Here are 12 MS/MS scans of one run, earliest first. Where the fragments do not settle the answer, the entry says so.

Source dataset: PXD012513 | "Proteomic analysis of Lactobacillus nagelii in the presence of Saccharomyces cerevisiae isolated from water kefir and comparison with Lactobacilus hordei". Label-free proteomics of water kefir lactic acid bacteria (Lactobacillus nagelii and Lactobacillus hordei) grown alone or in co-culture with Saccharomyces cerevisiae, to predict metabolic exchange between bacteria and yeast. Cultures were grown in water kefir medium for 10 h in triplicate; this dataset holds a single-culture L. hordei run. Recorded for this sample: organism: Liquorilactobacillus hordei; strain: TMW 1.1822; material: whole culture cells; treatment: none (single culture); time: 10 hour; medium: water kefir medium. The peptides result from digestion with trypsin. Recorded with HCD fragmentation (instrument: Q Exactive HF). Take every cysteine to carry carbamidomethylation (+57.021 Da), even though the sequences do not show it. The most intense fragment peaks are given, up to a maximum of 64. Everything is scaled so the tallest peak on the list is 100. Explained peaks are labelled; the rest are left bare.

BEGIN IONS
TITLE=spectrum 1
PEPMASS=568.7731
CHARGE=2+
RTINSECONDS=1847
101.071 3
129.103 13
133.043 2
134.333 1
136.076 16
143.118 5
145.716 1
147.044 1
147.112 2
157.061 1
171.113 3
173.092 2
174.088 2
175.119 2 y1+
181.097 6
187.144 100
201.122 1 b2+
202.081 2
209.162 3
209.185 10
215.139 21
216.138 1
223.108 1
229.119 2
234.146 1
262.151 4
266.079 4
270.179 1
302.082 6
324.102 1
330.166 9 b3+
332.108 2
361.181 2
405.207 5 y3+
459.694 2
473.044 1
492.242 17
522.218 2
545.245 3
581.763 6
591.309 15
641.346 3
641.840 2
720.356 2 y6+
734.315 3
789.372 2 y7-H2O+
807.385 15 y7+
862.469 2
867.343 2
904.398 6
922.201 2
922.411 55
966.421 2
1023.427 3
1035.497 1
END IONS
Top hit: ISESDVTTER, 90%
Cleavages seen: 5 of 9
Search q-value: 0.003
Source protein: Pre-mRNA-splicing factor NTR2 (NTR2, P36118)
Order taken from the database: I1-S2, D5-T7, T8-E9

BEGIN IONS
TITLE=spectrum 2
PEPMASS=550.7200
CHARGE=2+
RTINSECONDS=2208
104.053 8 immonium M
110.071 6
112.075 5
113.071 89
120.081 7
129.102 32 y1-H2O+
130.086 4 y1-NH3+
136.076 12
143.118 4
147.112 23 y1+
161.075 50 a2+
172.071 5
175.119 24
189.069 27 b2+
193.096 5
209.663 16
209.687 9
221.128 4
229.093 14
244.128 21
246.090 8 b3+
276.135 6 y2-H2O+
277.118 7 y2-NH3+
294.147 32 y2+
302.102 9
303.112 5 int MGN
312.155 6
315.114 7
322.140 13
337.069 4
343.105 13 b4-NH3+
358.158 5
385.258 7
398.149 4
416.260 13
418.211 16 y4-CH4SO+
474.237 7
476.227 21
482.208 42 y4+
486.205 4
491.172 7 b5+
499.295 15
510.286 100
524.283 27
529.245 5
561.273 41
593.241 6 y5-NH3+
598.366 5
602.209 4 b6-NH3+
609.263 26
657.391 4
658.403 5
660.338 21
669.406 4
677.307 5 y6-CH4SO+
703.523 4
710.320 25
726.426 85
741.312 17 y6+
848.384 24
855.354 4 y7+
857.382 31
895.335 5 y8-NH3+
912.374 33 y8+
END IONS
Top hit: GMGNMQGMM[Oxidation]K, 98%
Cleavages seen: 7 of 9
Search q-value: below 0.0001
Order taken from the database: G1-M2, G7-M8

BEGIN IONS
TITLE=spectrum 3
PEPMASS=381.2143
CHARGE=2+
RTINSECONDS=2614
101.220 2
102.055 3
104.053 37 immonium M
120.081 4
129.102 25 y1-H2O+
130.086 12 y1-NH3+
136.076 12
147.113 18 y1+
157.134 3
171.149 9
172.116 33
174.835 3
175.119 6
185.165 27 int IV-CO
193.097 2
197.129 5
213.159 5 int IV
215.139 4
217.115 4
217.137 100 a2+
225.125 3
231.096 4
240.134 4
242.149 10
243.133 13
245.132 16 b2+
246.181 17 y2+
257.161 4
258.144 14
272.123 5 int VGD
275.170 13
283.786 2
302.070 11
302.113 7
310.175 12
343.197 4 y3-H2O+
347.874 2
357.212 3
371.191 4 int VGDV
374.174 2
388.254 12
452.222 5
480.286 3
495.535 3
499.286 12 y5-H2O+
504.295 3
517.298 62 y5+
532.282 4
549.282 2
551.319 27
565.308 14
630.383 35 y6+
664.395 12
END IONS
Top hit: MIVGDVK, 85% / none of these, 15%
Cleavages seen: 4 of 6
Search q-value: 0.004
Source protein: PTS EIIA type-4 domain-containing protein (BSQ49_12350, A0A3Q8CZL6)
Order taken from the database: V3-D5

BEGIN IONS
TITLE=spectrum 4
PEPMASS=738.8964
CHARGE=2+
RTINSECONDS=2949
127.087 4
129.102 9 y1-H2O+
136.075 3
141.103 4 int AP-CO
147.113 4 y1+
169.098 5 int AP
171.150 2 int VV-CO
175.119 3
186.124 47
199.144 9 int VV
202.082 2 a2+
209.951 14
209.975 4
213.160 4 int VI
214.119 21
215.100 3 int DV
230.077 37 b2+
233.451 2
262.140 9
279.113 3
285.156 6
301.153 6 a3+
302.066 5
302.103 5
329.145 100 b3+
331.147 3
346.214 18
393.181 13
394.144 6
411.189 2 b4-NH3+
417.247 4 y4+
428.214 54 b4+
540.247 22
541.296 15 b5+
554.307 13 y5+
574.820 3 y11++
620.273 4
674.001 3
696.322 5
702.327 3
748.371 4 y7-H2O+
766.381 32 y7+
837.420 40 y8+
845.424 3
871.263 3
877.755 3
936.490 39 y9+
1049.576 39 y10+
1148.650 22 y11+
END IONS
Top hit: NDVVIVAPDHNGVK, 99%
Cleavages seen: 9 of 13
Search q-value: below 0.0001
Source protein: Ribose-phosphate pyrophosphokinase (prs, A0A3Q8C8F5)
Order taken from the database: N1-D2, P8-D9, N11-V13

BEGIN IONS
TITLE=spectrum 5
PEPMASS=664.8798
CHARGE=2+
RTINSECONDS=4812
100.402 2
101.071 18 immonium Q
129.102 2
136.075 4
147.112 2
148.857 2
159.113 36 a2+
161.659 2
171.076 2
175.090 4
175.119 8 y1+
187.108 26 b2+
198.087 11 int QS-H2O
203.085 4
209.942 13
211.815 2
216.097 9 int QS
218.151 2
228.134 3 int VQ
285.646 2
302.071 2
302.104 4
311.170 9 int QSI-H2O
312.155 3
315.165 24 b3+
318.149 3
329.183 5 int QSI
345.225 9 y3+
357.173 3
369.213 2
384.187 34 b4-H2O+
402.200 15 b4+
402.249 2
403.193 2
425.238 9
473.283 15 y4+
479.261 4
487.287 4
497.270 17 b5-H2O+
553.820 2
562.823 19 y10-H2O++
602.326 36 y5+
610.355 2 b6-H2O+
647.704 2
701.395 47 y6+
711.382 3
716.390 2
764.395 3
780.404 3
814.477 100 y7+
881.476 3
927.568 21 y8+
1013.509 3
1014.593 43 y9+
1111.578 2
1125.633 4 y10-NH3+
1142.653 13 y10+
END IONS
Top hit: SVQSILVEQGLR, 99%
Cleavages seen: 9 of 11
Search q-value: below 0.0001
Source protein: Alpha/beta hydrolase fold-3 domain-containing protein (BSQ49_08000, A0A3Q8CZH3)
Order taken from the database: S1-V2, G10-L11

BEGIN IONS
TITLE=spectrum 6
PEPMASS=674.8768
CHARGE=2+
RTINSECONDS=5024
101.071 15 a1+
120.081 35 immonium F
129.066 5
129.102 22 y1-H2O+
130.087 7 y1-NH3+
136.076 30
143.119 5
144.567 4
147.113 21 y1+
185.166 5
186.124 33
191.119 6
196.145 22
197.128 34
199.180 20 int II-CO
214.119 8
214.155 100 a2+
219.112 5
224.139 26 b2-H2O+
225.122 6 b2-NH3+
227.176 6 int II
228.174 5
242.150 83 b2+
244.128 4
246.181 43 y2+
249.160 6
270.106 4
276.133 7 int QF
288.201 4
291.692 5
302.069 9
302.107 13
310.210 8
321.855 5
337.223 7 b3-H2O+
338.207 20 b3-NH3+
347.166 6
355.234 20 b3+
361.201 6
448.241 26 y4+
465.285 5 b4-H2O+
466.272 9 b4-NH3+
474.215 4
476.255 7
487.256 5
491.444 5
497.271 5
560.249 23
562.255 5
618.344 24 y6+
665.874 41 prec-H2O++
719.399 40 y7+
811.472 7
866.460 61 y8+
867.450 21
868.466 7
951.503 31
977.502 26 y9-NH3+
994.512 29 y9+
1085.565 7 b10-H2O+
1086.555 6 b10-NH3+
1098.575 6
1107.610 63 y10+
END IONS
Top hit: QIIQFTGISDVK, 99%
Cleavages seen: 8 of 11
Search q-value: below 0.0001
Source protein: Aspartyl/glutamyl-tRNA(Asn/Gln) amidotransferase subunit B (gatB, A0A3Q8CX12)
Order taken from the database: Q1-I2, G7-I8, S9-D10

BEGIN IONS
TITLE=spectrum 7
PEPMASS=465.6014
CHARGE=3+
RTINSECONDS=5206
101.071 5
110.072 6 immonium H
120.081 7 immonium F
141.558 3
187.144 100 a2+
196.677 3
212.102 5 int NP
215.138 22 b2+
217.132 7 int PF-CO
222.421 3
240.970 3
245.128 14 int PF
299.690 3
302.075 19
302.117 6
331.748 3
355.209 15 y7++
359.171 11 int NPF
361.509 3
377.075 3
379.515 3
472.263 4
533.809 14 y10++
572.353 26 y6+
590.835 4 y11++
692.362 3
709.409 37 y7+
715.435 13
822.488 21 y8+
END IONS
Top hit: TLNPFIHGGLLGR, 90%
Cleavages seen: 5 of 12
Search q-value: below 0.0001
Order taken from the database: T1-L2, P4-F5, G8-R13

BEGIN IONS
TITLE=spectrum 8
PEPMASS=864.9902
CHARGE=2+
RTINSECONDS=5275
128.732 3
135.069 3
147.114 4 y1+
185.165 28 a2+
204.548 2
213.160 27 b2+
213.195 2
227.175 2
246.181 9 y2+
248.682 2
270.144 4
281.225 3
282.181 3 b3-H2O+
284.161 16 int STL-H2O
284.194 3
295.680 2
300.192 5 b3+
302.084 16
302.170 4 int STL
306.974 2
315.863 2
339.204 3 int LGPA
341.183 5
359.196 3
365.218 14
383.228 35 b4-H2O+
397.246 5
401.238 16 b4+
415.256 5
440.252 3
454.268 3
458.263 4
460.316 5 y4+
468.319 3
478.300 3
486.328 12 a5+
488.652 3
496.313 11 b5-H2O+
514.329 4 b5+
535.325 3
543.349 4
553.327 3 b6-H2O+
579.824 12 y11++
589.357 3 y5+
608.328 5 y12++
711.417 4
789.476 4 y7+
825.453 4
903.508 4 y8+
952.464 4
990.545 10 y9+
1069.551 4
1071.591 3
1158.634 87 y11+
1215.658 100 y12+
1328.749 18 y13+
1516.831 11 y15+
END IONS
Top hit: IVSTLGPASNSLETIVK, 99%
Cleavages seen: 12 of 16
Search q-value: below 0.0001
Source protein: Pyruvate kinase (BSQ49_06445, A0A3Q8CXL4)
Order taken from the database: I1-V2, P7-A8, S11-L12, T14-I15

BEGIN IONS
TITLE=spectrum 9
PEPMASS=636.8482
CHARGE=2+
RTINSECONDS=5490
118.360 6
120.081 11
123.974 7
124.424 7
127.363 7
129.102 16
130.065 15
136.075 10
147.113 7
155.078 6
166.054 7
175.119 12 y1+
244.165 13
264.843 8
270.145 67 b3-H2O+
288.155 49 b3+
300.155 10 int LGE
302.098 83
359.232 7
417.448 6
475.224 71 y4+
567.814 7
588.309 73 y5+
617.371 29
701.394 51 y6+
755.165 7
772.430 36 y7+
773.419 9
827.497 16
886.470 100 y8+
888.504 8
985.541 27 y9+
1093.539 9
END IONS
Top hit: SSLVNAILGENR, 99%
Cleavages seen: 7 of 11
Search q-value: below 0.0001
Order taken from the database: S1-L3, G9-N11

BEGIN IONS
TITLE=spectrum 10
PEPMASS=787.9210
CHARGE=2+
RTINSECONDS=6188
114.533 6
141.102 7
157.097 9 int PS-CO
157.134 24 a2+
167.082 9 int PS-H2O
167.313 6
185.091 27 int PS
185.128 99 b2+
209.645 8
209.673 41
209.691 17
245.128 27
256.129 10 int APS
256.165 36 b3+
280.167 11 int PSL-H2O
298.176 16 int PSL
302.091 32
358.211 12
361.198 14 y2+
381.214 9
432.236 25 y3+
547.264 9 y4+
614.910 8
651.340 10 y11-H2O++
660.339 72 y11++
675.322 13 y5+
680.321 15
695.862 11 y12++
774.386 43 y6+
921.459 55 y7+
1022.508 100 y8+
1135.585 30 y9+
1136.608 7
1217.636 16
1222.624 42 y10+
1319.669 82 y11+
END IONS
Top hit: IAAPSLTFVQDAWR, 99%
Cleavages seen: 11 of 13
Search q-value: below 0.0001
Source protein: Peptide ABC transporter permease (BSQ49_01070, A0A3S6QMB8)
Order taken from the database: I1-A2, W13-R14

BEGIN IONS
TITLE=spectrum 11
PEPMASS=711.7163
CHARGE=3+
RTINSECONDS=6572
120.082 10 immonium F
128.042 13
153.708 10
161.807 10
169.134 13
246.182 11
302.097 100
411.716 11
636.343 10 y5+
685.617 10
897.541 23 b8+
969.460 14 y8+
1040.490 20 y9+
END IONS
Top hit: IKDNLSLLPVASDMNLFSR, 60% / none of these, 40%

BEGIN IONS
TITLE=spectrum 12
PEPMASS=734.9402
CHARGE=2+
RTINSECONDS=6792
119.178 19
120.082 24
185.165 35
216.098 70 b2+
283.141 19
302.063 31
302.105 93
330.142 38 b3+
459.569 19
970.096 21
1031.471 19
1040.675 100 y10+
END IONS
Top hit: TNNVPVIILSALSK, 60% / none of these, 40%